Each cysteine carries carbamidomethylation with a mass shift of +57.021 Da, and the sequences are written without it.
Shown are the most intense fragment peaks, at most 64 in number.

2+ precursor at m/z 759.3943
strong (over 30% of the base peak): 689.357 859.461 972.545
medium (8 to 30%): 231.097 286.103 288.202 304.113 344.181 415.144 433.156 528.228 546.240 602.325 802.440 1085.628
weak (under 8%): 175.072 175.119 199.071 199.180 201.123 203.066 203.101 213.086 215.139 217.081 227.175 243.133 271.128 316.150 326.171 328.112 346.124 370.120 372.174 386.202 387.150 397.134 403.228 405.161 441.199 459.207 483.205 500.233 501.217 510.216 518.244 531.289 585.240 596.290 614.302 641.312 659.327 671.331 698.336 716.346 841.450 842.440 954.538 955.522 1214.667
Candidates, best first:
#1 SDTELLGLSAQDLR 99%
Modifications: none
Formula: C63H108N18O25
Monoisotopic mass: 1516.7733 Da
Precursor error: +0.5 ppm
Intensity explained: 93%
Backbone bonds with an ion: 12 of 13
Order taken from the database: S1-D2
Identified fragments: 175.119 is y1, 288.202 is y2, 403.228 is y3, 531.289 is y4, 602.325 is y5, 689.357 is y6, 802.440 is y7, 859.461 is y8, 972.545 is y9, 1085.628 is y10, 1214.667 is y11, 203.066 is b2, 304.113 is b3, 433.156 is b4, 546.240 is b5, 659.327 is b6, 716.346 is b7, 386.202 is y3-NH3, 841.450 is y8-H2O, 842.440 is y8-NH3, 954.538 is y9-H2O, 955.522 is y9-NH3, 286.103 is b3-H2O, 415.144 is b4-H2O, 528.228 is b5-H2O, 641.312 is b6-H2O, 698.336 is b7-H2O, 175.072 is a2, 405.161 is a4, 518.244 is a5, 199.071 is DT-H2O internal, 199.180 is LL-CO internal, 201.123 is LS internal, 203.101 is TE-CO internal, 213.086 is TE-H2O internal, 215.139 is EL-CO internal, 217.081 is DT internal, 227.175 is LL internal, 231.097 is TE internal, 243.133 is EL internal, 326.171 is TEL-H2O internal, 328.112 is DTE-H2O internal, 344.181 is TEL internal, 346.124 is DTE internal, 459.207 is DTEL internal

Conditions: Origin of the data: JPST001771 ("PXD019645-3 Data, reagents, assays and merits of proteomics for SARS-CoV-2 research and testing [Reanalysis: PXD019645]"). Enzyme used for proteolysis: trypsin. MS used: Orbitrap Fusion Lumos.